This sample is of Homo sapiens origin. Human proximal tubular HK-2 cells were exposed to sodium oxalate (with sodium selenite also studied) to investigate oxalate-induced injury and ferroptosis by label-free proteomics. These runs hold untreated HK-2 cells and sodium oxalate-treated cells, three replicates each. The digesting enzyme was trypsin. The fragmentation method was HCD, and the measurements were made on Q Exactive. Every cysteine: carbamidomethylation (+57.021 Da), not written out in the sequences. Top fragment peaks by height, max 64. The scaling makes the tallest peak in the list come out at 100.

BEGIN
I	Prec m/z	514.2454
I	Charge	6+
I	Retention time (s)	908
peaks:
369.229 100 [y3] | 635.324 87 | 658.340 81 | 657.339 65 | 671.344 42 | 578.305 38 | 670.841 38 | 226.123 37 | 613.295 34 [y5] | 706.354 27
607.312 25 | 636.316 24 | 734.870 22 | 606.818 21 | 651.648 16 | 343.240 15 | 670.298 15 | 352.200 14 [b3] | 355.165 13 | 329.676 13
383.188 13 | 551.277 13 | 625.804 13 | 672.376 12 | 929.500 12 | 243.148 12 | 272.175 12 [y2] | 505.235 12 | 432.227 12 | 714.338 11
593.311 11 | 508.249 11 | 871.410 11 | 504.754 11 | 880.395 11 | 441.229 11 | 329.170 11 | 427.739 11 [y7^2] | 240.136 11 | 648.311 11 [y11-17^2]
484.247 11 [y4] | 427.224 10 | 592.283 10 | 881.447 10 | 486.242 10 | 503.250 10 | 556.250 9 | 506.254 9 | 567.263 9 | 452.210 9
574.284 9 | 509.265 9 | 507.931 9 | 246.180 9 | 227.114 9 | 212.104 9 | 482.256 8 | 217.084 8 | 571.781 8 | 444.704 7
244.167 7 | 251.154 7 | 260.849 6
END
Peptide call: TLHTEDTDHQHTASHGEEEALKEDPPR [60%]
Measured neutral mass: 3079.429 Da